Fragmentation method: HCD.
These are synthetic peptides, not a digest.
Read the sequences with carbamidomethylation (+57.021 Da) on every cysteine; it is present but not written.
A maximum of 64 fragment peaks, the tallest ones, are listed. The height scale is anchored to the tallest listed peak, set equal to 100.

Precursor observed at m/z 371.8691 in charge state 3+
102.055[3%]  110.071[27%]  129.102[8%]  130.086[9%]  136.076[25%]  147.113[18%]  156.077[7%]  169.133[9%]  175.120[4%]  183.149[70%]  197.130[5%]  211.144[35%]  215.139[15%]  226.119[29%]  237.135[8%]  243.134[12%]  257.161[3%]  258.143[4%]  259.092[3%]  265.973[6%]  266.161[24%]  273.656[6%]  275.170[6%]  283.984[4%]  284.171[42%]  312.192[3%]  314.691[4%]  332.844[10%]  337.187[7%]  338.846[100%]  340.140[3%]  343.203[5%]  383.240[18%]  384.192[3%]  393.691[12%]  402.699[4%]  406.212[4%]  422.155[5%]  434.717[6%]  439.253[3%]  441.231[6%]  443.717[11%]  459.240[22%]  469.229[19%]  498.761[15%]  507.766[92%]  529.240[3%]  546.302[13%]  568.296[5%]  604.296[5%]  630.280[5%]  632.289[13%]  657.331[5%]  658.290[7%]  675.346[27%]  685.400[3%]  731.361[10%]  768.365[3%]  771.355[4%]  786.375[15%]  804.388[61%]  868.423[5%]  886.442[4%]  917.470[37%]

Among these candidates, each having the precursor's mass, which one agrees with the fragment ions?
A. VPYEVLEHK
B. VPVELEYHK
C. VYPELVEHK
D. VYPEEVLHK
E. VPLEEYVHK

Choice E, VPLEEYVHK. Ion types: b and y; matched: 6 for A, 6 for B, 3 for C, 3 for D and 15 for E.

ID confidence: confident, 99%
Marked peaks:
* 338.846 = y8^3
* 507.766 = y8^2
* 183.149 = PL-CO internal
* 804.388 = y6
* 284.171 = y2
* 917.470 = y7
* 211.144 = PL internal
* 110.071 = Imm-H
* 675.346 = y5
* 136.076 = Imm-Y
* 266.161 = y2-H2O
* 459.240 = y7^2
* 469.229 = PLEE internal
* 383.240 = y3
* 147.113 = y1
* 786.375 = y6-H2O
* 215.139 = LE-CO internal
* 498.761 = y8-H2O^2
* 546.302 = y4
* 632.289 = PLEEY internal
* 243.134 = LE internal
* 393.691 = y6-H2O^2
* 731.361 = b6
* 169.133 = a2
* 130.086 = y1-NH3
* 129.102 = y1-H2O
* 237.135 = VH internal
* 273.656 = y4^2
* 197.130 = b2
* 422.155 = EEY internal
* 657.331 = y5-H2O
* 568.296 = b5
* 402.699 = y6^2
* 259.092 = EE internal
* 439.253 = b4
* 529.240 = EYVH internal
* 102.055 = Imm-E